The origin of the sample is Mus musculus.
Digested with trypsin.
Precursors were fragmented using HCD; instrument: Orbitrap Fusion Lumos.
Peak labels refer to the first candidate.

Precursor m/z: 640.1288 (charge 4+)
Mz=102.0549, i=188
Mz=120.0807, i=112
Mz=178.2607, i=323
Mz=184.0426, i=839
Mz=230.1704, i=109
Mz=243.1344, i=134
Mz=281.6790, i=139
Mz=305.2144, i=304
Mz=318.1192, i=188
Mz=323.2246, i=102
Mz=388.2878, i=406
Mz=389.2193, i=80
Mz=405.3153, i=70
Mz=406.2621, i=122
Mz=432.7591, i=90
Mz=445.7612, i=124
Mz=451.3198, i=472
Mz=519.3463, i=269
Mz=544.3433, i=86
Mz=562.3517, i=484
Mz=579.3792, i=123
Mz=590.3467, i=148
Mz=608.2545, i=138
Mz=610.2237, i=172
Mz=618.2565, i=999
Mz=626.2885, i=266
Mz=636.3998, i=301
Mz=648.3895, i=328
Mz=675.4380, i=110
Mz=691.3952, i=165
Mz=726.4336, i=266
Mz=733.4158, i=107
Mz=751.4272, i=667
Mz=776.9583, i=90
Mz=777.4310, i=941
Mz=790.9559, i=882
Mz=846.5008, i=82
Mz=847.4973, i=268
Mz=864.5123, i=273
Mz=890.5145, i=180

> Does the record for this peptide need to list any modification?
Yes, it bears a TMTpro tag on the N-terminus, a TMTpro tag on K7, deamidation on N11 and a TMTpro tag on K14.

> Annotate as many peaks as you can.
777.4310 [b4]; 790.9559 [b8²⁺]; 751.4272 [y4]; 562.3517 [y2-NH3]; 451.3198 [y1]; 648.3895 [b3]; 305.2144 [whole tag]; 636.3998 [y3]; 864.5123 [y5]; 519.3463 [b2]; 847.4973 [b9²⁺]; 726.4336 [b7²⁺]; 102.0549 [imm E]; 890.5145 [b5]; 691.3952 [int. EK(tmtpro)E]; 281.6790 [y2-NH3²⁺]; 243.1344 [int. IE]; 579.3792 [y2]; 406.2621 [b1]; 675.4380 [int. LEK(tmtpro)]; 733.4158 [y4-H2O]; 432.7591 [y5²⁺]

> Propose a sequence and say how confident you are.
(tmtpro)-TIEELEK(tmtpro)ELLN(deam)GQK(tmtpro), 0.99

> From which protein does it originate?
Glycerol-3-phosphate dehydrogenase 1-like protein (Gpd1l, Q3ULJ0), residues 285 to 298.

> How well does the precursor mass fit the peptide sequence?
The calculated m/z comes out at 640.1281, for an error of +1.1 ppm.

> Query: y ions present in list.
y1, y2, y3, y4 and y5.

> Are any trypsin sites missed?
No cut occurred after K7, so the count is 1.